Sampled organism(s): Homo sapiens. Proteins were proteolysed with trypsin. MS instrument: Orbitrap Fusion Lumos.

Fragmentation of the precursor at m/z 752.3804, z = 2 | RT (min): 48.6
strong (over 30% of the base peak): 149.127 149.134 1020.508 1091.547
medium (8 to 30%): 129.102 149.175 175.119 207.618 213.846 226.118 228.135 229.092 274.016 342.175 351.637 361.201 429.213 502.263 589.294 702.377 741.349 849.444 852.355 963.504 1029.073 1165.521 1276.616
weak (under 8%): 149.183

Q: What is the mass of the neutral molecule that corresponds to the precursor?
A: By the relation M = (m/z − 1.00728) × 2, M is 1502.746 Da.

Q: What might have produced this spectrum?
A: INNAAGNFISPTER [0.99]

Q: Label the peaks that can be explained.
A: 175.119 y1, 502.263 y4, 589.294 y5, 702.377 y6, 849.444 y7, 1020.508 y9, 1091.547 y10, 1276.616 y12, 228.135 b2, 342.175 b3, 229.092 internal-NN

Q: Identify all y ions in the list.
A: y1, y4, y5, y6, y7, y9, y10 and y12.

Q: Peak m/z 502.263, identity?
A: You are looking at y4 at m/z 502.263, which corresponds to the last 4 residues (PTER), charge 1+.

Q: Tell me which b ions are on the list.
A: b2 and b3.

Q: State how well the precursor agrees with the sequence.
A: The computed m/z is 752.3812; the error is therefore -1.0 ppm.